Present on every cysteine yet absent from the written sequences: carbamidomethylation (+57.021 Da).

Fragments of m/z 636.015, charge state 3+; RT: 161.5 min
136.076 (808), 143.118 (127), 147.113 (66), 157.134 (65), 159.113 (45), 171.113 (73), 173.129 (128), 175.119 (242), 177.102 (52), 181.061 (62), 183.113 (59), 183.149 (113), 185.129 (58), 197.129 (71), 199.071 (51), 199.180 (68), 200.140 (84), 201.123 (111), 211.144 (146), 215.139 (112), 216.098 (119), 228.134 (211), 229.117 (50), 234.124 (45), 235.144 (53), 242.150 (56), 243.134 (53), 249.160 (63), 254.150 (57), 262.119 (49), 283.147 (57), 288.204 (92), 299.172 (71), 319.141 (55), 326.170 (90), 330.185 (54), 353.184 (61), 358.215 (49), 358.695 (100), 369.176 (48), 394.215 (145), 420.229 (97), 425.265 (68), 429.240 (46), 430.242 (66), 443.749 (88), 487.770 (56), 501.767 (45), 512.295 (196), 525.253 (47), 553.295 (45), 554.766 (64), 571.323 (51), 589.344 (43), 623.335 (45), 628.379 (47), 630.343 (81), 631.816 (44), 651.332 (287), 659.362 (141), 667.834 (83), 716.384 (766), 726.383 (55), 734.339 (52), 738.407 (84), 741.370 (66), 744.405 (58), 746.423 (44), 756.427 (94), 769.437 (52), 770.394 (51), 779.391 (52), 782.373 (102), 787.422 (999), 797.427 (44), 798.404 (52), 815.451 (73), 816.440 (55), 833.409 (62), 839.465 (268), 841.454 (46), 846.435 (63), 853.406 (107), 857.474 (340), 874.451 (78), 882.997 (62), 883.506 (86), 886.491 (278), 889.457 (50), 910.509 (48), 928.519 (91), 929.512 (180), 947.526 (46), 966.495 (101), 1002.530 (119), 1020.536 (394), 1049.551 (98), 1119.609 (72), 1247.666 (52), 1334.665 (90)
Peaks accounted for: 136.076 is immonium Y, 143.118 is int VA-CO, 157.134 is int AL-CO, 171.113 is int VA, 173.129 is int LS-CO, 175.119 is y(1), 183.113 is b(2)-NH3, 185.129 is int AL, 200.140 is b(2), 201.123 is int LS, 228.134 is int VAG, 229.117 is int ID, 288.204 is y(2), 330.185 is y(5)++, 358.695 is y(6)++, 394.215 is y(7)++, 425.265 is y(3), 429.240 is b(9)++, 443.749 is y(8)++, 501.767 is b(10)-H2O++, 512.295 is y(4), 659.362 is y(5), 716.384 is y(6), 756.427 is b(8), 770.394 is y(7)-NH3, 787.422 is y(7), 839.465 is b(9)-H2O, 857.474 is b(9), 886.491 is y(8), 1002.530 is b(10)-H2O, 1020.536 is b(10), 1049.551 is y(9), 1119.609 is b(11), 1247.666 is b(13)
Putative peptide: KALSIDAGTYVAGFSHLR - 0.99
Chemical formula: C86H136N24O25 | Cleavages seen: 11 of 17 | Neutral mass: 1905.023 Da | Peptide ends: one end was not made by the enzyme

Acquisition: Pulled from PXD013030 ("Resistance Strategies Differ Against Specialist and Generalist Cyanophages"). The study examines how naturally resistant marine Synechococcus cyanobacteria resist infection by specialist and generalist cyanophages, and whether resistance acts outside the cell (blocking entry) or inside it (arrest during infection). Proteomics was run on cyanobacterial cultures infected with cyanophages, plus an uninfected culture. Sample details: organism: Synechococcus; treatment: cyanophage infection. The protein sample was treated with trypsin for digestion. Precursors were fragmented using HCD; instrument: Q Exactive.